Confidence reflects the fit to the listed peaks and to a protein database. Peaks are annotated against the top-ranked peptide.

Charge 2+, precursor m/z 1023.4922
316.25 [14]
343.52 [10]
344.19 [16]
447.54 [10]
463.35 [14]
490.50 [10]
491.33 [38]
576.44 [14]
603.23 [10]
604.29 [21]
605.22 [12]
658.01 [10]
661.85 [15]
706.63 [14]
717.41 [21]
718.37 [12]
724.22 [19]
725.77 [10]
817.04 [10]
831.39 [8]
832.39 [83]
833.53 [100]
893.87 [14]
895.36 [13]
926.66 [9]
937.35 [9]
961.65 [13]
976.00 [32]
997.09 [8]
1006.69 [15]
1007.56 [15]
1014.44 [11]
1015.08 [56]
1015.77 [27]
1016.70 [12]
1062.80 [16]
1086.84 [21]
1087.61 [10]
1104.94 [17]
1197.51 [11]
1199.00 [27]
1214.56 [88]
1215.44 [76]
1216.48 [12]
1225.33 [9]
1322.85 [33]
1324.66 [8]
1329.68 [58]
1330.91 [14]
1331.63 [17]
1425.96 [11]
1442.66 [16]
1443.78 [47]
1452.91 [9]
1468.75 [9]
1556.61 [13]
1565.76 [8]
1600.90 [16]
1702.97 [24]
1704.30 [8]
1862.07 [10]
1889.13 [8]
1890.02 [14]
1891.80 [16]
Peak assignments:
a1	316.25
b1	344.19
a2	463.35
b2	491.33
a3	576.44
b3	604.29
b4	717.41
b4 isotope	718.37
y6	724.22
b5	832.39
y8	937.35
precursor-H2O 2+	1014.44
y10-NH3	1197.51
y10	1214.56
y10 isotope	1215.44
b9	1322.85
y11	1329.68
y12	1442.66
b10-NH3	1468.75
y14	1702.97
Assignment: [+229.1629]-NFILDQC[+45.9877]NVYNSGQR [99%]
Mass error: +1.8 ppm
Protein: Heterogeneous nuclear ribonucleoprotein U-like protein 2 (HNRNPUL2, Q1KMD3)
Protein's organism: Homo sapiens

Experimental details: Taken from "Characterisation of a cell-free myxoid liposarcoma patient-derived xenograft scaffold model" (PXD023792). The sample was obtained from Homo sapiens. Experimental condition: material: decellularised tumour scaffold; clinical group: myxoid liposarcoma. Digest: trypsin. Mass spectrometer: Orbitrap Fusion. Fragmentation method: CID. MS2 resolution: low (0.5 m/z tolerance).